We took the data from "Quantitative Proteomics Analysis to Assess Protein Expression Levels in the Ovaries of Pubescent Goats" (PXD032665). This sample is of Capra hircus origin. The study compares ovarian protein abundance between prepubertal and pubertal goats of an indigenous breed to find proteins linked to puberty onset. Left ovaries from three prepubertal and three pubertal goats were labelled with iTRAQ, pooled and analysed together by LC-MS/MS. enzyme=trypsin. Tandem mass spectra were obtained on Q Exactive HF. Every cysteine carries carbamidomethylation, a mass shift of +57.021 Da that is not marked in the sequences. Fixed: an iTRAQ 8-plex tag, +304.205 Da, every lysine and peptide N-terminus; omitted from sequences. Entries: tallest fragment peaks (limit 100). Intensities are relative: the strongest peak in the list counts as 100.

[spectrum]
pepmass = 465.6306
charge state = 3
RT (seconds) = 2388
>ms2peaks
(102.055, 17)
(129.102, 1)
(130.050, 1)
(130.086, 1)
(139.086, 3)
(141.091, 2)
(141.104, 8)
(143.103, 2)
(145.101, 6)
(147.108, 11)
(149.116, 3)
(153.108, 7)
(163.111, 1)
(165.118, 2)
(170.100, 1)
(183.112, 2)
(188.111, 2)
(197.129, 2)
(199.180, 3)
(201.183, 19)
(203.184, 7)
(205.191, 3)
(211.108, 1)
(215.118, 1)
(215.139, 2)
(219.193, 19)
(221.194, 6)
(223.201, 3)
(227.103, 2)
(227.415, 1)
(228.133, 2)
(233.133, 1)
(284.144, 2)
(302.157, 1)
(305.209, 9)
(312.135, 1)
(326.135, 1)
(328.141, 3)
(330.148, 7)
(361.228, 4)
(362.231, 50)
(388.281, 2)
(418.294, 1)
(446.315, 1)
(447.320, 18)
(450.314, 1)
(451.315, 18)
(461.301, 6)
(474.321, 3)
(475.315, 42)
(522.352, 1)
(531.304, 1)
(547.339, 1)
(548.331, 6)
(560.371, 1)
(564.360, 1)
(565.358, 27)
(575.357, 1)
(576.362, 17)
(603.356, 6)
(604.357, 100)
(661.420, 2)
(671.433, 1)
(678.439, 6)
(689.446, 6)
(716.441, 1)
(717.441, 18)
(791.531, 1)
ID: GIEILNK (98%)
Modifications: only the fixed ones | Molecular formula: C49[13C]14H111N15[15N]2O17 | Calculated mass: 1393.8754 Da | Precursor error: -3.9 ppm | Explained intensity: 66%
Peak assignments: 604.36 -> b3, 362.23 -> b1, 475.32 -> b2, 565.36 -> y2, 447.32 -> a2, 717.44 -> b4, 451.32 -> y1, 102.06 -> Imm-E, 576.36 -> a3, 305.21 -> cleaved tag, 689.45 -> a4, 678.44 -> y3, 548.33 -> y2-NH3, 228.13 -> int. LN, 661.42 -> y3-NH3, 791.53 -> y4